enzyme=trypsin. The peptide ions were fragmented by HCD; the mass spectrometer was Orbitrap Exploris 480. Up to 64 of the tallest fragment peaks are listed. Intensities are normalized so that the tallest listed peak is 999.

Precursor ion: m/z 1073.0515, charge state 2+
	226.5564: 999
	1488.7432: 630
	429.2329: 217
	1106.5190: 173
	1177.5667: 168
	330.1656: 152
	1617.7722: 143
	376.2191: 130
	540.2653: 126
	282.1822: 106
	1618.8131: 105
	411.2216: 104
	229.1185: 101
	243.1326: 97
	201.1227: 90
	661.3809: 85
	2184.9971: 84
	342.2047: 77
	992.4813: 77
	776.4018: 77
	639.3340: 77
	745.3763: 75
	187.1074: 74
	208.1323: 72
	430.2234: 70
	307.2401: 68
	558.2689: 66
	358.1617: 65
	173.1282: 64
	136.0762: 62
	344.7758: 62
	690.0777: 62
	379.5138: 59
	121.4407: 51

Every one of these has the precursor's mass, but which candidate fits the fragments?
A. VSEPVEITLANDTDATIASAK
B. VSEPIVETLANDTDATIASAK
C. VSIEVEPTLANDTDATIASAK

Which one? C, VSIEVEPTLANDTDATIASAK. Matched b and y fragment ions: 7 for A, 7 for B and 10 for C.

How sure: 99%
Assigned peaks: 376.2191 -> y4, 661.3809 -> y7, 776.4018 -> y8, 992.4813 -> y10, 1106.5190 -> y11, 1177.5667 -> y12, 1488.7432 -> y15, 1617.7722 -> y16, 187.1074 -> b2, 429.2329 -> b4, 201.1227 -> y2-NH3, 282.1822 -> b3-H2O, 411.2216 -> b4-H2O, 639.3340 -> b6-H2O, 229.1185 -> internal EV, 243.1326 -> internal IE, 330.1656 -> internal SIE